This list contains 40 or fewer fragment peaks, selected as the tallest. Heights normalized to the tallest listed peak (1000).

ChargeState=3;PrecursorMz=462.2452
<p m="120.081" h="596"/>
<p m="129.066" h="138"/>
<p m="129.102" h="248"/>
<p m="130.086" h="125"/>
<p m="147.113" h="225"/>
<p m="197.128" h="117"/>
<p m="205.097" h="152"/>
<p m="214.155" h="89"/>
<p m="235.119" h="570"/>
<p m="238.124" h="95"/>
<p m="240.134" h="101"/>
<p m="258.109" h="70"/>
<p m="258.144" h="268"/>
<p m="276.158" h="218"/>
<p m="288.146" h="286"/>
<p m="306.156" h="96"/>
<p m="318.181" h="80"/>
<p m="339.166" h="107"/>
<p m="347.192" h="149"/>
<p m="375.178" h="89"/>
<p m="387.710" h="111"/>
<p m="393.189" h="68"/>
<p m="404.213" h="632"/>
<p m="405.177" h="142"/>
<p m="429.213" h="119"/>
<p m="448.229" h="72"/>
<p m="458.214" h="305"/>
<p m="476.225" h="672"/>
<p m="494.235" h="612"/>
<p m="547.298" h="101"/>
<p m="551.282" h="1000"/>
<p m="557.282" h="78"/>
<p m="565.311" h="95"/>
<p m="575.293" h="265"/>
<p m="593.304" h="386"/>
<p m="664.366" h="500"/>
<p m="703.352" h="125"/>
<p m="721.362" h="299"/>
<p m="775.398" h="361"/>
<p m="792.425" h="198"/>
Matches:
#1 HPASTVQIFGAEK	99%
Formula: C62H97N17O19; Precursor error: -0.6 ppm; Intensity explained: 88%; Source protein: Nucleolar protein 58 (LOC113501219, A0A7E5WD37)
Ion assignments: 147.113 is y1, 276.158 is y2, 347.192 is y3, 404.213 is y4, 551.282 is y5, 664.366 is y6, 792.425 is y7, 235.119 is b2, 306.156 is b3, 393.189 is b4, 494.235 is b5, 593.304 is b6, 721.362 is b7, 129.102 is y1-H2O, 130.086 is y1-NH3, 258.144 is y2-H2O, 775.398 is y7-NH3, 387.710 is y7-H2O++, 288.146 is b3-H2O, 375.178 is b4-H2O, 476.225 is b5-H2O, 575.293 is b6-H2O, 703.352 is b7-H2O, 565.311 is a6, 129.066 is GA internal, 205.097 is FG internal, 258.109 is GAE internal, 318.181 is IFG internal, 405.177 is FGAE internal, 120.081 is imm. F

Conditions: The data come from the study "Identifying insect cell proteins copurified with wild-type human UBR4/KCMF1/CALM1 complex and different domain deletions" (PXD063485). Biological source: Trichoplusia ni. Protease for the digest: trypsin. Instrument: Orbitrap Exploris 480, HCD.